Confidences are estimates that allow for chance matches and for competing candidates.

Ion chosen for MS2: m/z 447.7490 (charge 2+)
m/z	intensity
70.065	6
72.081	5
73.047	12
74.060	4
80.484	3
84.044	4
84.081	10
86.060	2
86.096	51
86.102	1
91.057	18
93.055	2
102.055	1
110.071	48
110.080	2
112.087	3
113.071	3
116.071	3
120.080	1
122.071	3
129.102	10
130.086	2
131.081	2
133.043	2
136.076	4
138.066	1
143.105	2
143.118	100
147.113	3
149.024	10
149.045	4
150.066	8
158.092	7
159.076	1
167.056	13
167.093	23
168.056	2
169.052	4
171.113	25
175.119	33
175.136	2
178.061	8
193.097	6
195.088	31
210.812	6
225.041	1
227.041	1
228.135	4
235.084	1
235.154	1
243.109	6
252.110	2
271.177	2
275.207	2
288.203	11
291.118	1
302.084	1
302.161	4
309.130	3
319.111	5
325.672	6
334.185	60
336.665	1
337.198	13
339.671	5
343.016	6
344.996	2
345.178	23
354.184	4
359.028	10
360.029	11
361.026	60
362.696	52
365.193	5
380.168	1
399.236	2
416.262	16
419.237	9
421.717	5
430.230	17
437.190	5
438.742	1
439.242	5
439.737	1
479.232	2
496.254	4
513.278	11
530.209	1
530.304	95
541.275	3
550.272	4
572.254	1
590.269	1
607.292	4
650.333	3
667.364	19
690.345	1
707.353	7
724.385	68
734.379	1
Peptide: NIHGNALR
ID confidence: likely, 70%
Also possible: NIHNGALR (long shot, 10%)
The peaks leave doubt about the order of one residue pair.
Measured neutral mass: 893.483 Da
Matched peaks for the first candidate: y1 +R = 175.119; y2 +L = 288.203; y5 +GNA = 530.304; y6 +H = 667.364; y6(2+) = 334.185; b2 +NI = 228.135; b3 +H = 365.193; b6 +GNA = 607.292; y1-NH3 = 158.092; y2-NH3 = 271.177; y5-NH3 = 513.278; y6-NH3 = 650.333; y6-NH3(2+) = 325.672; b6-NH3 = 590.269; a3 = 337.198; parent-H2O(2+) = 438.742; int. GNA = 243.109; int. HGN = 309.130; int. HGNA = 380.168; imm L/I = 86.096; imm H = 110.071; imm R-NH3 = 112.087

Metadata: In terms of species, the sample is from Homo sapiens. Experimental condition: material: aortic valve leaflet; extract: 4 M guanidine hydrochloride extract (core matrisome), deglycosylated. The digestion used trypsin. Acquired on Q Exactive HF with HCD.